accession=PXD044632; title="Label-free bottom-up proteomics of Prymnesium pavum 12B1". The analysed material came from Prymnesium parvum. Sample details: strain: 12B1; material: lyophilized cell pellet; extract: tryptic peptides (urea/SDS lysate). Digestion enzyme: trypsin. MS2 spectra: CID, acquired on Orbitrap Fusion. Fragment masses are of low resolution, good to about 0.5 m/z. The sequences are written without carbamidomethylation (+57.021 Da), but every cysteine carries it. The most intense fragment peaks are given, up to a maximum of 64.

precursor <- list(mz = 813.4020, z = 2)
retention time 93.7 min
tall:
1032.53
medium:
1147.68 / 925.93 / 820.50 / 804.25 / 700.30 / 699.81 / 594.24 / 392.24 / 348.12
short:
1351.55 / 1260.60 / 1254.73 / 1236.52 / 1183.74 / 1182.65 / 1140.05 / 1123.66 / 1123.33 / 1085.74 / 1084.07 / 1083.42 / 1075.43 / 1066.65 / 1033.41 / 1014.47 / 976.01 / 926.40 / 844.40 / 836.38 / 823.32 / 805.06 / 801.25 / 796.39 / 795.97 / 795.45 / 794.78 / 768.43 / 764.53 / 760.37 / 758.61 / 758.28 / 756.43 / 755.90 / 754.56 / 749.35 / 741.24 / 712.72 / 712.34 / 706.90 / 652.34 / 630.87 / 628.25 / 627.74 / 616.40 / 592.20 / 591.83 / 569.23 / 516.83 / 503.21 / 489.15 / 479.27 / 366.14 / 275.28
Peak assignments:
y2 275.28
y4 503.21
y5 616.40
y7 820.50
y9 1032.53
y9 2+ 516.83
y10 1147.68
y11 1260.60
y11 2+ 630.87
y12 2+ 712.34
y13 2+ 755.90
b3 366.14
b4 479.27
b5 594.24
b11 1236.52
b12 1351.55
y9-H2O 1014.47
b3-H2O 348.12
p-H2O 2+ 804.25
y9 isotope 1033.41
Top candidate: DSYLDPDGFLLDKK
Match confidence: high, 99%
Alternatives: -
PTMs: none
Formula: C74H112N16O25
Mass error: -5.5 ppm
Share of listed intensity explained: 54%
Bonds covered: 10 of 13
Observed mass: 1624.789 Da